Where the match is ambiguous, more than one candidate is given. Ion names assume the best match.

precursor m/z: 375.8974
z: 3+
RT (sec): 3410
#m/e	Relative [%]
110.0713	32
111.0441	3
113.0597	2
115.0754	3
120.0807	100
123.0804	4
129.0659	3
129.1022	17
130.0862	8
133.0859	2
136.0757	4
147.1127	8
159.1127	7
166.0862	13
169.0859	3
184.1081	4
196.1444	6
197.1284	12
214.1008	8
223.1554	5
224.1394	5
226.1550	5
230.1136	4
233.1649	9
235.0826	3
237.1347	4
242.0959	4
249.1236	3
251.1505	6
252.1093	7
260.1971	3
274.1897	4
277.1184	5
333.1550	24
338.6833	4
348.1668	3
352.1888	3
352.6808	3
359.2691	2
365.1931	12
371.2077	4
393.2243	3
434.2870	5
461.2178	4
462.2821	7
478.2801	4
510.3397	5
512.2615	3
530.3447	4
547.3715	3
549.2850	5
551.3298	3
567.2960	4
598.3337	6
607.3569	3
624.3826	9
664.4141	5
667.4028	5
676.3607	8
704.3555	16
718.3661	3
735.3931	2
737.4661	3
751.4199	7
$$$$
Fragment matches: 147.1127 y1 | 260.1971 y2 | 510.3397 y4 | 624.3826 y5 | 737.4661 y6 | 129.1022 y1-H2O | 130.0862 y1-NH3 | 607.3569 y5-NH3 | 224.1394 b2-H2O | 371.2077 b3-H2O | 598.3337 b5-H2O | 735.3931 b6-H2O | 365.1931 internal-INH | 478.2801 internal-INHI | 512.2615 internal-FINH | 110.0713 immonium H | 120.0807 immonium F
Assignment: QLFINHILK
Reliability: 99%
Calculated mass: 1124.6706 Da
Precursor mass error: -0.2 ppm
Share of listed intensity explained: 47%
Bond coverage: 5 of 8
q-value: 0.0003
Source protein: Oxysterol-binding protein-related protein 5 (OSBPL5, Q9H0X9)
Species: Homo sapiens
Measured neutral mass: 1124.670 Da

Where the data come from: The sample was obtained from Homo sapiens. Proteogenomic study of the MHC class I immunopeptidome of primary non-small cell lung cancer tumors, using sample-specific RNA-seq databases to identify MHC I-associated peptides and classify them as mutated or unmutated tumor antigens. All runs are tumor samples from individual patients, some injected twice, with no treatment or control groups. Sample conditions: material: lung tumor tissue; clinical group: non-small cell lung carcinoma; extract: MHC class I immunoprecipitation (W6/32), eluted peptides. The spectra come from peptides that were not subjected to protease digestion. Analysis was carried out on orbitrap.